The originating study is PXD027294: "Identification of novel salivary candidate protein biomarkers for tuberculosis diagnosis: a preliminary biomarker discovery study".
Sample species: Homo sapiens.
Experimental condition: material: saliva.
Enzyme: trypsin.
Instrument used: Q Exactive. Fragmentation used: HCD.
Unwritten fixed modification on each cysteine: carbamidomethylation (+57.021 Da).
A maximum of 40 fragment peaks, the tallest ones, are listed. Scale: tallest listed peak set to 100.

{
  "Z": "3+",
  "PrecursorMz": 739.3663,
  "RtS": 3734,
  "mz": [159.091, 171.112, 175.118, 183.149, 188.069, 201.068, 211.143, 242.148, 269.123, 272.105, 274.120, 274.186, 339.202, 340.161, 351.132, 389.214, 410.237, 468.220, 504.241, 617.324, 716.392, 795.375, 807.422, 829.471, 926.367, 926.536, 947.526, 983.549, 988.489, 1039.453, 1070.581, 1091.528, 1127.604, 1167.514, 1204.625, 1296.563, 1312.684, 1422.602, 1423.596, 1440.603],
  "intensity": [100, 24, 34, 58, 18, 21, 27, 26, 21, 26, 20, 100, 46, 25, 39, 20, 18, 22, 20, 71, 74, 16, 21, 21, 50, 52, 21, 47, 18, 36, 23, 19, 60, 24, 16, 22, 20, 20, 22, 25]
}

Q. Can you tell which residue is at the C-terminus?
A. R = arginine.

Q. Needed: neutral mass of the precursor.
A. In daltons, 2215.077, from (m/z − 1.00728) × 3.

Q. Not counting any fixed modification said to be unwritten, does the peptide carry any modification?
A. None.

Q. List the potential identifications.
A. MSAPGNAQFGQGSGPIVLDDVR
Match confidence: 0.99

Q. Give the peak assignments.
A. y1 (175.118), y2 (274.186), y3 (389.214), y4 (504.241), y5 (617.324), y6 (716.392), y7 (829.471), y8 (926.536), y9 (983.549), y10 (1070.581), y11 (1127.604), y13 (1312.684), b2-18 (201.068), b3-18 (272.105), int PI-28 (183.149), int PI (211.143), int PGN (269.123), int APGN (340.161), int PGNAQ (468.220)

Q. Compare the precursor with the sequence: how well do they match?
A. The calculated m/z equals 739.3637; accordingly, the error equals +3.6 ppm.